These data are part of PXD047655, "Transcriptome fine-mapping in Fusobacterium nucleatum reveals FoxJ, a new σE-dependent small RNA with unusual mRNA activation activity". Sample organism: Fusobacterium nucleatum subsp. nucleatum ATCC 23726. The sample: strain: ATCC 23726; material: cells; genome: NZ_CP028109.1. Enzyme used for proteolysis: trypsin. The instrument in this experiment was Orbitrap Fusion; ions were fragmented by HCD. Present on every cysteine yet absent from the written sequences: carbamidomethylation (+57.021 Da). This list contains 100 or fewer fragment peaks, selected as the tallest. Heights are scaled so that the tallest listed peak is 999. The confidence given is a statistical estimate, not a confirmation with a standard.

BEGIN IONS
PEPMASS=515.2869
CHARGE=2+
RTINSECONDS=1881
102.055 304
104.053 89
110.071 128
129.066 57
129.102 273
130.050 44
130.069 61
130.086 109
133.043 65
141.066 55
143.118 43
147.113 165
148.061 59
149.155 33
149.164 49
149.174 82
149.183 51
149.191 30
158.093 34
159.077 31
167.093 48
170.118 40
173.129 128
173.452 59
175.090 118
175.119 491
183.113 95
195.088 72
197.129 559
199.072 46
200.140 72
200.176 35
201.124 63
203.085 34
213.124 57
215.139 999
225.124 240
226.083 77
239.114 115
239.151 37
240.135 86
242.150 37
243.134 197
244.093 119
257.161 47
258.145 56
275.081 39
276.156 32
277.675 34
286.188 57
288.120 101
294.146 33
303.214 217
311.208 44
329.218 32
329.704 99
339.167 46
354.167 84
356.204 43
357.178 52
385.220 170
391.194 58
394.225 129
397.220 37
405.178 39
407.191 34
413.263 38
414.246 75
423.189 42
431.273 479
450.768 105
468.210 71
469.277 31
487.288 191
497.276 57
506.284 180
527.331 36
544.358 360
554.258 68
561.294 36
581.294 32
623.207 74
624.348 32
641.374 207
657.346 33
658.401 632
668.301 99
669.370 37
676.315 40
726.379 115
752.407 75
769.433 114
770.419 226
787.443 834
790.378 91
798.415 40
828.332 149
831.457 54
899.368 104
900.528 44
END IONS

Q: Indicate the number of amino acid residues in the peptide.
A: Its length is 8 residues.

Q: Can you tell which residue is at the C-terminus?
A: Residue: arginine (R).

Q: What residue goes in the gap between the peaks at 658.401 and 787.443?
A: For a gap of 129.042, the match is glutamate (E), with residue mass 129.043.

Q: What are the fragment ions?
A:
mz,ion
175.119,y1+
303.214,y2+
431.273,y3+
544.358,y4+
658.401,y5+
329.704,y5++
787.443,y6+
394.225,y6++
900.528,y7+
450.768,y7++
243.134,b2+
158.093,y1-NH3+
286.188,y2-NH3+
413.263,y3-H2O+
414.246,y3-NH3+
527.331,y4-NH3+
641.374,y5-NH3+
769.433,y6-H2O+
770.419,y6-NH3+
385.220,y6-H2O++
225.124,b2-H2O+
354.167,b3-H2O+
468.210,b4-H2O+
581.294,b5-H2O+
102.055,a1+
215.139,a2+
506.284,precursor-H2O++
226.083,EN-H2O internal
242.150,IQ internal
244.093,EN internal
257.161,QK internal
339.167,LEN-H2O internal
357.178,LEN internal

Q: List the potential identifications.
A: ELENIQKR
Certainty: confident
Not ruled out: -
Probably co-isolated: MACNYSER, 2+, precursor 515.71. Ions: b2+ 203.085, y3+ 391.194, y4+ 554.258, y5+ 668.301, y6+ 828.332, y7+ 899.368